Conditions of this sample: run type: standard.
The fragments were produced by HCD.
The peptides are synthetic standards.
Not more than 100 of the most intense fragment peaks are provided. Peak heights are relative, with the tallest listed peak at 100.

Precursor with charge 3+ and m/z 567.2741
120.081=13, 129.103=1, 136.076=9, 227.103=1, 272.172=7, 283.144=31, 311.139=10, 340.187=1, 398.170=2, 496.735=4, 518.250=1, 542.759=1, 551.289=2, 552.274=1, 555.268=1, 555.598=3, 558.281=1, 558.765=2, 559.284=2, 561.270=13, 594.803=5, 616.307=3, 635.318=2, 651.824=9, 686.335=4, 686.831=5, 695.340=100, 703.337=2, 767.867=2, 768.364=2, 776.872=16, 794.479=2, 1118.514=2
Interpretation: FYSNSERLSGSAEPR (99%)
Mods: none | Formula: C72H110N22O26 | Precursor error: +2.5 ppm | Intensity explained: 93% | Backbone bonds with an ion: 9 of 14 | Precursor neutral mass: 1698.800 Da | Stretches of unproven order: E6-L8, S11-E13, P14-R15
Peak labels:
- 120.081: imm(F)
- 136.076: imm(Y)
- 227.103: internal EP
- 272.172: y2
- 283.144: a2
- 311.139: b2
- 398.170: b3
- 518.250: y14+++
- 542.759: b9++
- 551.289: y10++
- 559.284: y5
- 561.270: prec-H2O+++
- 594.803: y11++
- 616.307: y6
- 651.824: y12++
- 686.335: y13-H2O++
- 686.831: y13-NH3++
- 695.340: y13++
- 703.337: y7
- 767.867: y14-H2O++
- 768.364: y14-NH3++
- 776.872: y14++